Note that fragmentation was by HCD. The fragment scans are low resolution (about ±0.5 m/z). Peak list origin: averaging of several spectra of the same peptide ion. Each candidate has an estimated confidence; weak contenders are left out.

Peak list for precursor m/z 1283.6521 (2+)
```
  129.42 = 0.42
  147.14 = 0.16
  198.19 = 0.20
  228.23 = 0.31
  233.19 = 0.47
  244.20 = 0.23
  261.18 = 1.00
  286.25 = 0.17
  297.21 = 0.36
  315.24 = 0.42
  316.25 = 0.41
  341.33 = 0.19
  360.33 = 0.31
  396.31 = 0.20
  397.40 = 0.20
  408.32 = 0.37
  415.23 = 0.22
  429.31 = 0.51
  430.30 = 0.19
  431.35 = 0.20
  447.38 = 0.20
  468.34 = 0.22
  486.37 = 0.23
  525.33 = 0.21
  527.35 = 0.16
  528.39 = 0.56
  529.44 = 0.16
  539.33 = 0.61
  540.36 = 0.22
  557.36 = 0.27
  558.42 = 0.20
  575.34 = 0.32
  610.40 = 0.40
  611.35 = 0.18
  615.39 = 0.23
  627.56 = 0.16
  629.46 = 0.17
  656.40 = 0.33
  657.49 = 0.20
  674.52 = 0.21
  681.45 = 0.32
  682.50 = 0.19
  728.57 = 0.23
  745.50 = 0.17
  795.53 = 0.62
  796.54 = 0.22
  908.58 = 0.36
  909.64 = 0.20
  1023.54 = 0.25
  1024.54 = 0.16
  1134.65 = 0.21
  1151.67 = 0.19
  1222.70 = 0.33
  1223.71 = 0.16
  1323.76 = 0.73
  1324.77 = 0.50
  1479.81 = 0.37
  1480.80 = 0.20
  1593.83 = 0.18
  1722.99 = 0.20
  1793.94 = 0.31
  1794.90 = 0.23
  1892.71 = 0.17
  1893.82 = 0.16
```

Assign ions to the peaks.
147.14 y1 +K, 408.32 y3 +FN, 539.33 y4 +M, 610.40 y5 +A, 681.45 y6 +A, 795.53 y7 +N, 908.58 y8 +I, 1023.54 y9 +D, 1151.67 y10 +Q, 1222.70 y11 +A, 1323.76 y12 +T, 1479.81 y14 +GV, 1593.83 y15 +N, 1722.99 y16 +E, 1793.94 y17 +A, 360.33 b3 +FLV, 575.34 b5 +QS, 674.52 b6 +V, 1134.65 y10-NH3, 557.36 b5-H2O, 656.40 b6-H2O, 233.19 a2, 745.50 a7, 244.20 y2-NH3 or b2-NH3, 261.18 y2 or b2, 540.36 y4 iso1, 611.35 y5 iso1, 796.54 y7 iso1, 909.64 y8 iso1, 1024.54 y9 iso1, 1223.71 y11 iso1, 1324.77 y12 iso1, 1480.80 y14 iso1, 1794.90 y17 iso1

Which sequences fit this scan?
  FLVQSVVAENGVTAQDINAAMFNK (prob. 98%)

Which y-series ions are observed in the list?
y1, y3, y4, y5, y6, y7, y8, y9, y10, y11, y12, y14, y15, y16 and y17.

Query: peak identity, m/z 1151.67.
The annotation at m/z 1151.67 is y10, which stands for the last 10 residues (QDINAAMFNK), charge 1+.

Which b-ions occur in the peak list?
b3, b5 and b6.